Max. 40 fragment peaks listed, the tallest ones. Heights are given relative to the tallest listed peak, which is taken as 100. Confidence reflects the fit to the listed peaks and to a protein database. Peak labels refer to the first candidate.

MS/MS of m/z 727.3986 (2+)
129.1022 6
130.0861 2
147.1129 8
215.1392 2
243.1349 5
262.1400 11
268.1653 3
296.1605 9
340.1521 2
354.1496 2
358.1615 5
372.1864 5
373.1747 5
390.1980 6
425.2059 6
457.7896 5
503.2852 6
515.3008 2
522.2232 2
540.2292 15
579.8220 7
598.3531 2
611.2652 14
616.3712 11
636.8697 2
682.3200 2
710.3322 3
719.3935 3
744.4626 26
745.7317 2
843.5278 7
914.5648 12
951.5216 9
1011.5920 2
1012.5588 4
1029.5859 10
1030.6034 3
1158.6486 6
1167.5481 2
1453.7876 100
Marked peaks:
129.1022 → y1-H2O
130.0861 → y1-NH3
147.1129 → y1
215.1392 → int(LE-CO)
243.1349 → int(LE)
262.1400 → y2
268.1653 → a3
296.1605 → b3
340.1521 → int(LED-H2O)
358.1615 → int(LED)
372.1864 → y3-H2O
373.1747 → y3-NH3
390.1980 → y3
425.2059 → b4
457.7896 → y8²⁺
503.2852 → y4
515.3008 → y9²⁺
522.2232 → b5-H2O
540.2292 → b5
579.8220 → y10²⁺
598.3531 → y5-H2O
611.2652 → b6
616.3712 → y5
710.3322 → b7
744.4626 → y6
843.5278 → y7
914.5648 → y8
951.5216 → b9
1011.5920 → y9-H2O
1012.5588 → y9-NH3
1029.5859 → y9
1158.6486 → y10
1453.7876 → precursor
Proposed sequence: [-17.0265]-QALEDAVKLLQDK [99%]
Mods: cyclisation to pyroglutamate on the N-terminus; Monoisotopic mass: 1452.7824 Da; Share of listed intensity explained: 96%; Bond coverage: 10 of 12; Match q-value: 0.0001

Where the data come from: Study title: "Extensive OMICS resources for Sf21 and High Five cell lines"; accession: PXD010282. The study covers Spodoptera frugiperda and Trichoplusia ni. Conditions of this sample: strain: High Five; material: cells; extract: tryptic peptides, high pH reversed-phase prefractionated; method: MaxQuant Andromeda peak list, HCD FTMS. Proteins were digested with trypsin. Peaks come from MaxQuant's processed lists, in which most multiply charged fragments are given as 1+.